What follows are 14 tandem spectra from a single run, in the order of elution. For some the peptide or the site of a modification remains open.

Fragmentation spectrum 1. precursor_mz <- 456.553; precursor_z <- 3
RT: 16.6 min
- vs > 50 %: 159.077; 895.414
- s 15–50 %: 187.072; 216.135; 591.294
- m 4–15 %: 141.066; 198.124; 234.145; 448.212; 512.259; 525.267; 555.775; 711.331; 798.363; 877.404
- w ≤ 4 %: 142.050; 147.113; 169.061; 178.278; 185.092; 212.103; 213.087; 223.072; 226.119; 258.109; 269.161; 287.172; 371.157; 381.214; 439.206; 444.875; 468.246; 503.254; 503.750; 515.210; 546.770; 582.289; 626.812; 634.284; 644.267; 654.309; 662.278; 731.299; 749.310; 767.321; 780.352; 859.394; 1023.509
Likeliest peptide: DAASKPSGEGSFSK
ID confidence: near certain
Chemical formula: C57H90N16O23
Calculated monoisotopic mass: 1366.6365 Da
Source protein: Insulin receptor substrate 4 (IRS4, O14654)
Ions assigned:
895.414 → y9
159.077 → a2
187.072 → b2
591.294 → y12^2
216.135 → y2-18
448.212 → y9^2
525.267 → y5
512.259 → y10^2
798.363 → y8
877.404 → y9-18
711.331 → y7
555.775 → y11^2
234.145 → y2
381.214 → y3
582.289 → y12-18^2
269.161 → int(ASK-18)
147.113 → y1
468.246 → y4
258.109 → b3
371.157 → int(PSGE)
654.309 → y6
287.172 → int(ASK)
780.352 → y8-18
626.812 → y13^2
503.254 → y10-18^2
503.750 → y10-17^2
546.770 → y11-18^2
1023.509 → y10
439.206 → y9-18^2
169.061 → b2-18
515.210 → int(PSGEGS)
185.092 → int(PS)

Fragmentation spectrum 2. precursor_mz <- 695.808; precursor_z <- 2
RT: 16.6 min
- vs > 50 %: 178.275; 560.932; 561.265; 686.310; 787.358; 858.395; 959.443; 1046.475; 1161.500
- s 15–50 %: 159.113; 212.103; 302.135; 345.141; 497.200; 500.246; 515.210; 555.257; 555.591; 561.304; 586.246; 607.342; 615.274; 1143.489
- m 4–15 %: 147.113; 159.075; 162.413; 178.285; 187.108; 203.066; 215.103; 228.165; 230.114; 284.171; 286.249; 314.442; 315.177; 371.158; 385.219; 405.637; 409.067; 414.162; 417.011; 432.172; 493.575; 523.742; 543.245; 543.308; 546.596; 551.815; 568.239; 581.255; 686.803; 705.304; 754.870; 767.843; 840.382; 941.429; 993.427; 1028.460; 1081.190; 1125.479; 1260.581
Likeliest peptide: [Carbamyl]-SVDSTATADDTHK
ID confidence: very likely
Chemical formula: C54H87N17O26
Calculated monoisotopic mass: 1389.6008 Da
Source protein: Erbin (ERBIN, Q96RT1)
Ions assigned:
787.358 → y7
1161.500 → y11
858.395 → y8
1046.475 → y10
959.443 → y9
686.310 → y6
345.141 → b3
302.135 → int(VDS)
212.103 → b2-18
515.210 → b5-18
615.274 → y5
500.246 → y4
586.246 → b6-18
1143.489 → y11-18
840.382 → y8-18
432.172 → b4
284.171 → y2
1028.460 → y10-18
414.162 → b4-18
187.108 → int(VD-28)
147.113 → y1
385.219 → y3
523.742 → y10^2
941.429 → y9-18
230.114 → b2
686.803 → prec-18^2
581.255 → y11^2
705.304 → b7
1260.581 → y12
215.103 → int(VD)
203.066 → int(DS)

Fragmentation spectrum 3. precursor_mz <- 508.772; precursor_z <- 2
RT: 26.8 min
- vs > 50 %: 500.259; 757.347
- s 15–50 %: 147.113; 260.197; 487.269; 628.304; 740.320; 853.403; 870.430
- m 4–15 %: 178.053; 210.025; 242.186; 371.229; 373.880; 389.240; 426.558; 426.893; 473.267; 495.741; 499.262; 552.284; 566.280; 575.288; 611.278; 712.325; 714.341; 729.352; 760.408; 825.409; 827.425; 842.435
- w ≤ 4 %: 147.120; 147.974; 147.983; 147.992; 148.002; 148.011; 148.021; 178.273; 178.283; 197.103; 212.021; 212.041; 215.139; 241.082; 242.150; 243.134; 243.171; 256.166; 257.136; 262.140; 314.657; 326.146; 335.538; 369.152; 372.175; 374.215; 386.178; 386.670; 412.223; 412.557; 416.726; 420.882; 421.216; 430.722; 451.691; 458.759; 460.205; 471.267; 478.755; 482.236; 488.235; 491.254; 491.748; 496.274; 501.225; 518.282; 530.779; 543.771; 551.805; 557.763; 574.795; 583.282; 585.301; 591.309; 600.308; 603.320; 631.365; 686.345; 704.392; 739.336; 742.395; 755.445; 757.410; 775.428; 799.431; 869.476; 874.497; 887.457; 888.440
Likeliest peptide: [Carbamyl]-GRELEELK
ID confidence: very likely
Chemical formula: C42H73N13O16
Calculated monoisotopic mass: 1015.5298 Da
Source protein: Rho GTPase-activating protein SYDE2 (SYDE2, Q5VT97)
Ions assigned:
757.347 → b6
500.259 → prec-17^2
260.197 → y2
147.113 → y1
870.430 → b7
740.320 → b6-17
628.304 → b5
853.403 → b7-17
729.352 → a6
842.435 → a7
499.262 → b4
611.278 → b5-17
371.229 → y3-18
389.240 → y3
242.186 → y2-18
760.408 → y6
518.282 → y4
631.365 → y5
257.136 → b2
369.152 → b3-17
215.139 → int(EL-28)
386.178 → b3
482.236 → b4-17
600.308 → a5
739.336 → b6-18
314.657 → b5^2
243.171 → y2-17
742.395 → y6-18
243.134 → int(EL)
372.175 → int(ELE)
471.267 → a4
458.759 → y7^2

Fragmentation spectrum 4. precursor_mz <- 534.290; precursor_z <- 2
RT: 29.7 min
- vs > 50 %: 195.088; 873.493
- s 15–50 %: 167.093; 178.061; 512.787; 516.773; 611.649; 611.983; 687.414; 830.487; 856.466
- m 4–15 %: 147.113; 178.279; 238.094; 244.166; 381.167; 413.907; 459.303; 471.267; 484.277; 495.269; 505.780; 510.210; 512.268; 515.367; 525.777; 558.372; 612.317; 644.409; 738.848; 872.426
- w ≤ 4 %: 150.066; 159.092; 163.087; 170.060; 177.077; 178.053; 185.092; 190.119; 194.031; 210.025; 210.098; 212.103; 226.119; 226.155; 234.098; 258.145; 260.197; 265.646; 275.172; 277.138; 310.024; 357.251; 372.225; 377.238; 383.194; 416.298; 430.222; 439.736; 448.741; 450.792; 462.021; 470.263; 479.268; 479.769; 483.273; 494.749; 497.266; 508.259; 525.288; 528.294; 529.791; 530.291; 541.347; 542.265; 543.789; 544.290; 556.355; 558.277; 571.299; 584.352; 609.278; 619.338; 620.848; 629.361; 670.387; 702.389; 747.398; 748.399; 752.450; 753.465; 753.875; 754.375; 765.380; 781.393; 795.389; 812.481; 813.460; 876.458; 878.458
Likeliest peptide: unknown

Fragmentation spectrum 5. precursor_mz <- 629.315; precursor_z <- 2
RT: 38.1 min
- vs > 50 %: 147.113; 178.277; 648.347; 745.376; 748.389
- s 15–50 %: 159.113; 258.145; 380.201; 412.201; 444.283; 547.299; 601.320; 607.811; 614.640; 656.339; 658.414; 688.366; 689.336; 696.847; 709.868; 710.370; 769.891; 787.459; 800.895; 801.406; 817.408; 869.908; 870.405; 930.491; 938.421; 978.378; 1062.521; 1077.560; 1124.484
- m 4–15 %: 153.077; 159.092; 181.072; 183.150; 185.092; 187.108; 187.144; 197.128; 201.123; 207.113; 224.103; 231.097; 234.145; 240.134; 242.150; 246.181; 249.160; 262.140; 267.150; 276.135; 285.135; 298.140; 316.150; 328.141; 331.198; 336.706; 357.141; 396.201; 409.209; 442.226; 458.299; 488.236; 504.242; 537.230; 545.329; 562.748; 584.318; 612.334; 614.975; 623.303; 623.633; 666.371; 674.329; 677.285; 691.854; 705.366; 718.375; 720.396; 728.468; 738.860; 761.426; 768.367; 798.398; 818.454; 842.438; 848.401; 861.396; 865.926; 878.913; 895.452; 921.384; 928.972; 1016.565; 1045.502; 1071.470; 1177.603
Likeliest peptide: [Carbamyl]-HFLEAIENNK
ID confidence: toss-up
Ions assigned:
147.113 → y1
1077.560 → y9
930.491 → y8
817.408 → y7
688.366 → y6
623.303 → b5-18
328.141 → b2
442.226 → b7^2
181.072 → b1
409.209 → y7^2
153.077 → a1
504.242 → y4

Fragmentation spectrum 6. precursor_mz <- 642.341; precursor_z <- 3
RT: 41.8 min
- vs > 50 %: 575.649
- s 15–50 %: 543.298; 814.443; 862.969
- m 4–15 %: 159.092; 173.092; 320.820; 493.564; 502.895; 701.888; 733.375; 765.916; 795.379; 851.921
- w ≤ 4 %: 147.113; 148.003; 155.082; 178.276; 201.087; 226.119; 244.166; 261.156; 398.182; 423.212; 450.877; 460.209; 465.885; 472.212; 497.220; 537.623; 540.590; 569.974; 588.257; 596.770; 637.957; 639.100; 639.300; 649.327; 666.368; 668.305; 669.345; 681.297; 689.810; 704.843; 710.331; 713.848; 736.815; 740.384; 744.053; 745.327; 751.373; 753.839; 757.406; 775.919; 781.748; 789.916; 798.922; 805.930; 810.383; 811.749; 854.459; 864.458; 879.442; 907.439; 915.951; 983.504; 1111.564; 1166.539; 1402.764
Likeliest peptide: AEPPQAMNALMRLNQLK
ID confidence: very likely
Chemical formula: C82H141N25O24S2
Calculated monoisotopic mass: 1924.0023 Da
Source protein: Interleukin enhancer-binding factor 3 (ILF3, Q12906)
Ions assigned:
575.649 → y15^3
862.969 → y15^2
814.443 → y14^2
543.298 → y14^3
173.092 → a2
701.888 → y12^2
765.916 → y13^2
201.087 → b2
147.113 → y1
666.368 → y11^2
757.406 → y13-17^2
805.930 → y14-17^2
854.459 → y15-17^2
1402.764 → y12

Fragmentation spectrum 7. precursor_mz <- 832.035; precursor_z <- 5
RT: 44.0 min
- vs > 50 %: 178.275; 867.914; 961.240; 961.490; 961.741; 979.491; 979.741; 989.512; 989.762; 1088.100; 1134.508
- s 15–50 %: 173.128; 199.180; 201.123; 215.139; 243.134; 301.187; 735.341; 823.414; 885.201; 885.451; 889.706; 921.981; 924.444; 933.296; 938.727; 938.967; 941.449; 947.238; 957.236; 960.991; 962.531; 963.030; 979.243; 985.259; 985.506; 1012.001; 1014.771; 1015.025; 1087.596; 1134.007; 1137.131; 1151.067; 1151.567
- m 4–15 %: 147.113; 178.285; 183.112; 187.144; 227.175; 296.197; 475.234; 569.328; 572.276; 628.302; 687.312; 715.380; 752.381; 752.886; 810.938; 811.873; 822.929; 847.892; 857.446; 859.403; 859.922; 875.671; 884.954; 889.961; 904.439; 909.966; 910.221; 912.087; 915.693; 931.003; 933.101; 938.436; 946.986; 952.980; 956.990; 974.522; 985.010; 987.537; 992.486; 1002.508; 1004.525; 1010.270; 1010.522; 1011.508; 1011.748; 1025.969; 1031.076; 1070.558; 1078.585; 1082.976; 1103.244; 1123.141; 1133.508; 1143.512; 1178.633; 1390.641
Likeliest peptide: VTLGTQPTVLRTFRSLSTTNVFAC[Carbamidomethyl]SDRPTVIYSSNHK isolated at M+2
ID confidence: toss-up
Ions assigned:
1088.100 → b20^2 iso1
867.914 → y15^2
941.449 → y16^2
1087.596 → b20^2
173.128 → a2
201.123 → b2
1137.131 → b21^2
735.341 → y6
296.197 → b3-18
147.113 → y1
752.886 → y13^2 iso1
572.276 → y5
1078.585 → b20-18^2
183.112 → b2-18
859.403 → y15-17^2
752.381 → y13^2

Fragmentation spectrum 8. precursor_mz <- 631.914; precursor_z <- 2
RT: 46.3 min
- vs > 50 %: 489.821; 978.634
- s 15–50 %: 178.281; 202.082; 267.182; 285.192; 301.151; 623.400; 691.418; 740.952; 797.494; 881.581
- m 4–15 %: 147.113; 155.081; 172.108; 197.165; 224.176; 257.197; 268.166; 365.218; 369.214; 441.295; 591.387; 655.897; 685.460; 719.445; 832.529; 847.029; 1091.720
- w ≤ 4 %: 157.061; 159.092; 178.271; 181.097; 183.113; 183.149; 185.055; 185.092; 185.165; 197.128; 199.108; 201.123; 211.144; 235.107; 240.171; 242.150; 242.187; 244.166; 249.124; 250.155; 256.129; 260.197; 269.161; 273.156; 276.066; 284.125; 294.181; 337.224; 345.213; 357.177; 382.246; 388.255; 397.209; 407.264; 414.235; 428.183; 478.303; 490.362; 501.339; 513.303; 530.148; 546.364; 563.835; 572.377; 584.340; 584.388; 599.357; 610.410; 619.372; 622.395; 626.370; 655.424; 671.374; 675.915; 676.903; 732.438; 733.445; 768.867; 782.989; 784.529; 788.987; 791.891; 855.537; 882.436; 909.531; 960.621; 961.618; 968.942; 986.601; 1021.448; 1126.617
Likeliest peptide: [Carbamyl]-KLPPVLAIQLK
ID confidence: very likely
Chemical formula: C60H107N15O14
Calculated monoisotopic mass: 1261.8122 Da
Ions assigned:
978.634 → y9
489.821 → y9^2
881.581 → y8
623.400 → prec-17^2
285.192 → b2
267.182 → b2-18
1091.720 → y10
257.197 → a2
268.166 → b2-17
685.460 → y6
441.295 → y8^2
147.113 → y1
591.387 → int(PPVLAI)
365.218 → b3-17
172.108 → b1
572.377 → y5
337.224 → b6-18^2
211.144 → int(LP)
260.197 → y2
242.187 → y2-18
382.246 → b3
183.149 → int(LP-28)
784.529 → y7
388.255 → y3
546.364 → y10^2
197.128 → int(PV)
242.150 → int(IQ)
501.339 → y4
986.601 → b9-17
407.264 → int(LPPV)
478.303 → int(PPVLA)
622.395 → int(PVLAIQ)
294.181 → int(PPV)

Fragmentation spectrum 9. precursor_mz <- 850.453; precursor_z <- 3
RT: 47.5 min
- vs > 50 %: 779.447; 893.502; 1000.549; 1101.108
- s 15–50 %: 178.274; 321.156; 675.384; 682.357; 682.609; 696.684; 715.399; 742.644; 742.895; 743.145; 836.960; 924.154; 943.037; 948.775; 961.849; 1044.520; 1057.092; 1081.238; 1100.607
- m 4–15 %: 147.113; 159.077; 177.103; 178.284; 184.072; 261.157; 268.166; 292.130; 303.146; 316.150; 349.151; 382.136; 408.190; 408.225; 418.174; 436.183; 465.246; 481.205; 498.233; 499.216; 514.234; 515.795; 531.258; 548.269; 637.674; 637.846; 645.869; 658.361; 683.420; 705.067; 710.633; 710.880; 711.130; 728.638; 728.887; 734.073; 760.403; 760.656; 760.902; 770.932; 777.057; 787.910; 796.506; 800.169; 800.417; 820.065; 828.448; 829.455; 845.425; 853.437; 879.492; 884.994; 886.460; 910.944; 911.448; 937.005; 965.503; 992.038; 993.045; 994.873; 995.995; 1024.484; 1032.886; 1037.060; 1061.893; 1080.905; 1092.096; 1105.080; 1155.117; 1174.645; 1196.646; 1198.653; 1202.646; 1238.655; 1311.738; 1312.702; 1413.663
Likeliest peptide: GSGFSLDVIDGPISQRENLRLFK isolated at M+1
ID confidence: very likely
Chemical formula: C113H182N32O35
Calculated monoisotopic mass: 2547.3445 Da
Ions assigned:
779.447 → y13^2
1101.108 → y19^2 iso1
1000.549 → y17^2
893.502 → y15^2
1100.607 → y19^2
836.960 → y14^2
943.037 → y16^2
1057.092 → y18^2
321.156 → a4
184.072 → b3-18
349.151 → b4
884.994 → y15-17^2
1092.096 → y19-17^2
770.932 → y13-17^2
436.183 → b5
531.258 → b6-18
292.130 → int(SGF)
992.038 → y17-17^2
1202.646 → y21^2
645.869 → y10^2
147.113 → y1
418.174 → b5-18
828.448 → y14-17^2
268.166 → int(GPI)
408.190 → a5
316.150 → int(SLD)

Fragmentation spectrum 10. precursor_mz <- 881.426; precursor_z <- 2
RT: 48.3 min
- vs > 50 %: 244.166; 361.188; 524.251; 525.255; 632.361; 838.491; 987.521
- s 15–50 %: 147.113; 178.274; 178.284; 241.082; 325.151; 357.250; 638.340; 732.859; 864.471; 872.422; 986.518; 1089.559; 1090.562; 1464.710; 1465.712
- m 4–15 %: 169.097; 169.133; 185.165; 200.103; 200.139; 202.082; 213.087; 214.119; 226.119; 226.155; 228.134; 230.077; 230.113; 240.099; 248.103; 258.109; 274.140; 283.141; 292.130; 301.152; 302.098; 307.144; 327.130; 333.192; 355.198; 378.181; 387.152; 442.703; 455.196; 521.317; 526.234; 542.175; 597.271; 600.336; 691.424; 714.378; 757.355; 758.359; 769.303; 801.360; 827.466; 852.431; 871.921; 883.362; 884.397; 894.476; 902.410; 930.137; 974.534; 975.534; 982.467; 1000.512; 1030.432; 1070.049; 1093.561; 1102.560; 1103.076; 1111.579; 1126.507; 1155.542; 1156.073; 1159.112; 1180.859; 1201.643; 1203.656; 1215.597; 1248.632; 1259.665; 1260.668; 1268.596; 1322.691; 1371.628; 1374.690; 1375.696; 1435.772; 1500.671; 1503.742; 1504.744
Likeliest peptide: QEEDGLDFLNNLEPK isolated at M+1
ID confidence: near certain
Chemical formula: C76H117N19O29
Calculated monoisotopic mass: 1759.8265 Da
Source protein: Desmocollin-3 (DSC3, Q14574)
Ions assigned:
244.166 → y2
872.422 → prec-18^2 iso1
1090.562 → y9 iso1
1089.559 → y9
147.113 → y1
241.082 → b2-17
975.534 → y8 iso1
355.198 → y3-18
871.921 → prec-18^2
542.175 → b5-17
1375.696 → y12 iso1
827.466 → y7
258.109 → b2
974.534 → y8
714.378 → y6
1260.668 → y11 iso1
1504.744 → y13 iso1
1374.690 → y12
1259.665 → y11
226.155 → y2-18
230.113 → a2
1503.742 → y13
769.303 → b7-18
600.336 → y5
240.099 → b2-18
302.098 → int(EDG)
387.152 → b3
1030.432 → b9-17

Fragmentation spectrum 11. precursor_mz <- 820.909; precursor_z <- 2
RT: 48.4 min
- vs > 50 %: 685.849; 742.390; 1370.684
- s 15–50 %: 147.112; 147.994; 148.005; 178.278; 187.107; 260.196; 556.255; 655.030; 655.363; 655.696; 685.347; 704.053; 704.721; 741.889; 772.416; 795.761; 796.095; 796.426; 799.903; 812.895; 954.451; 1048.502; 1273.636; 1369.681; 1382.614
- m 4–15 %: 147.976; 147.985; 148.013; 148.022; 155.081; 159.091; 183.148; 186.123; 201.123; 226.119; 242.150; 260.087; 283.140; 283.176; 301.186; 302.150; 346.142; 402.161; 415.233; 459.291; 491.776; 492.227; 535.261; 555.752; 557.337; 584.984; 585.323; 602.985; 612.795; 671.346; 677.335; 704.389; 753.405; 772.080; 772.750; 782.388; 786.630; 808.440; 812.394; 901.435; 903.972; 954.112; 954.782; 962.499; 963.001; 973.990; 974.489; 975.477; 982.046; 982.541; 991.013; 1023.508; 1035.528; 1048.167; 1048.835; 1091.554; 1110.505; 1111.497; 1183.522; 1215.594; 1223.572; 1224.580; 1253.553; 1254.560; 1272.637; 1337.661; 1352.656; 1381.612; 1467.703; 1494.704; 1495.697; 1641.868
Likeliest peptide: [Carbamyl]-DIPSFERYMAQLK
ID confidence: very likely
Chemical formula: C73H113N19O22S
Calculated monoisotopic mass: 1639.8028 Da
Ions assigned:
685.347 → y11^2
1369.681 → y11
147.112 → y1
741.889 → y12^2
260.196 → y2
812.394 → prec-17^2
1381.612 → b11
1254.560 → b10 iso1
1352.656 → y11-17
1253.553 → b10
1272.637 → y10
1494.704 → b12
459.291 → y4

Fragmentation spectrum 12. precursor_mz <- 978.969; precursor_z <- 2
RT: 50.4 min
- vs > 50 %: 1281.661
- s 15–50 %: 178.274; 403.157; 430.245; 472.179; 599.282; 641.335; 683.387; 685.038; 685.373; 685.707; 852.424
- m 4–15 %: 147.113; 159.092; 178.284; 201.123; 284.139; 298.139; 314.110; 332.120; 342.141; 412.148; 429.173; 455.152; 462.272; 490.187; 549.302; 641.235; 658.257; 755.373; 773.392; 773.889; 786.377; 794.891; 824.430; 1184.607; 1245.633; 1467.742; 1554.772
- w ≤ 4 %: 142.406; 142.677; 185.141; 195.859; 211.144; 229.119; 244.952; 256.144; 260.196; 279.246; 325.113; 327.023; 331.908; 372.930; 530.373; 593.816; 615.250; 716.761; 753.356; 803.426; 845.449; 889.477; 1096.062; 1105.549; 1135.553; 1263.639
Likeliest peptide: [Carbamyl]-SSNASWPPEFQPGVPWK
ID confidence: likely
Ions assigned:
1281.661 → y11
430.245 → y3
683.387 → y6
403.157 → b4
641.335 → y11^2
472.179 → b5-18
599.282 → int(PPEFQ)
658.257 → b6-18
332.120 → b3
1184.607 → y10
284.139 → int(WP)
490.187 → b5
1467.742 → y12
147.113 → y1
1554.772 → y13
314.110 → b3-18
159.092 → imm W
256.144 → int(WP-28)

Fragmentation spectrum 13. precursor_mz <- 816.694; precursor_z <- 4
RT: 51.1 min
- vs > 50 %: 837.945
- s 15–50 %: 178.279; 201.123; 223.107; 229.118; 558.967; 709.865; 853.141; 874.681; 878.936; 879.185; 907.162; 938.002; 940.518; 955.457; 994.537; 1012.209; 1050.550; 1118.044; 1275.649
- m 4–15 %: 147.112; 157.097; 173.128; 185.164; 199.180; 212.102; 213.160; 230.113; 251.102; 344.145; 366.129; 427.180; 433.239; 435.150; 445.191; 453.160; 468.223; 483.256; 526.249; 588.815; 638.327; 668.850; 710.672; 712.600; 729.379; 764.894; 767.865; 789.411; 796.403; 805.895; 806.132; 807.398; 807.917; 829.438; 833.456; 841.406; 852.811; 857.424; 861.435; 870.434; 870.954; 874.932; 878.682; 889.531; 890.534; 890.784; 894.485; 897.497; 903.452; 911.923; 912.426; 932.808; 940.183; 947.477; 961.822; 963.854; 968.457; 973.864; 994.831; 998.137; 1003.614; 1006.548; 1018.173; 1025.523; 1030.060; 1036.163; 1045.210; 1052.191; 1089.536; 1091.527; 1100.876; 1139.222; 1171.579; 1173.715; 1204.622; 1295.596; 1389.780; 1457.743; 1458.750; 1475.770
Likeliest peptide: LDDTVYLRDIALSLPQLPRELPSSHTNAK isolated at M+1
ID confidence: near certain
Chemical formula: C144H236N40O46
Calculated monoisotopic mass: 3261.7357 Da
Source protein: FAST kinase domain-containing protein 2, mitochondrial (FASTKD2, Q9NYY8)
Ions assigned:
837.945 → y15^2
940.518 → y25^3 iso1
938.002 → y17^2
1012.209 → y27^3
1050.550 → y28^3
1275.649 → b11
907.162 → y24^3
994.537 → y18^2
201.123 → a2
853.141 → y23^3 iso1
558.967 → y15^3
229.118 → b2
973.864 → y26^3
1030.060 → y19^2
894.485 → y16^2
147.112 → y1
940.183 → y25^3
1091.527 → b9
841.406 → y8
1458.750 → b13-17
829.438 → y15-17^2
433.239 → y4
729.379 → b13-18^2
638.327 → b11^2
1475.770 → b13
445.191 → b4
1457.743 → b13-18
344.145 → b3
852.811 → y23^3
1204.622 → b10
789.411 → y14^2
668.850 → y12^2
427.180 → b4-18
526.249 → b5-18

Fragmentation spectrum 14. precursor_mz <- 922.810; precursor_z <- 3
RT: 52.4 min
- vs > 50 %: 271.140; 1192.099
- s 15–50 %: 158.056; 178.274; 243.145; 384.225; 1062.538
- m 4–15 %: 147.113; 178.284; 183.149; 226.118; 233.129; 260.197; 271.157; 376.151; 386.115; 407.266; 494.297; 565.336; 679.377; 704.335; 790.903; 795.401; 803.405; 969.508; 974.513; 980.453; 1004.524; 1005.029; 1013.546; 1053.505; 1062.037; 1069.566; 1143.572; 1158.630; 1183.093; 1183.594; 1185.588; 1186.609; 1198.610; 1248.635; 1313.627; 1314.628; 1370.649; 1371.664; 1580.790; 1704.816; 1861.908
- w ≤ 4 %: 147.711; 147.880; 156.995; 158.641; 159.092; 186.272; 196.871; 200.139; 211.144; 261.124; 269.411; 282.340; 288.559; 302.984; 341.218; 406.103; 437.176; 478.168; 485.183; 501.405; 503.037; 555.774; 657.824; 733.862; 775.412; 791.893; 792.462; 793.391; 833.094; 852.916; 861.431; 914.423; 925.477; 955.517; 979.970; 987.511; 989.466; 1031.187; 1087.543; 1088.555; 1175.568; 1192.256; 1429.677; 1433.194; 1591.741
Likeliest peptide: [Carbamyl]-NILPYDATRVPLGDEGGYINASFIK
ID confidence: very likely
Chemical formula: C125H192N32O39
Calculated monoisotopic mass: 2765.4024 Da
Source protein: Tyrosine-protein phosphatase non-receptor type 13 (PTPN13, Q12923)
Ions assigned:
271.140 → b2
1192.099 → y22^2
158.056 → b1
243.145 → a2
384.225 → b3
1062.538 → y20^2 iso1
1186.609 → b10
1005.029 → y19^2 iso1
1198.610 → y11
1580.790 → y15
679.377 → y6
1248.635 → y23^2
1183.594 → y22-17^2
1004.524 → y19^2
1069.566 → y10
494.297 → y4
147.113 → y1
1062.037 → y20^2
1371.664 → y13 iso1
1143.572 → y21^2
260.197 → y2
704.335 → int(PYDATR)
1370.649 → y13
790.903 → y15^2
233.129 → int(PY-28)
1313.627 → y12
1158.630 → a10
1183.093 → y22-18^2
376.151 → int(PYD)
183.149 → int(LP-28)
407.266 → y3
565.336 → y5
792.462 → y7
1088.555 → b9 iso1
955.517 → y8
914.423 → b8-17
261.124 → int(PY)
1087.543 → b9
733.862 → y14-17^2
211.144 → int(LP)

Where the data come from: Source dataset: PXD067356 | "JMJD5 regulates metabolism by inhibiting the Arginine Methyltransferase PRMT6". Organisms in this study: Homo sapiens and Mus musculus. Sample details: genotype: JMJD5 wild type. Digestion enzyme: trypsin. Fragmentation was carried out by HCD, with Orbitrap Fusion Lumos as the instrument.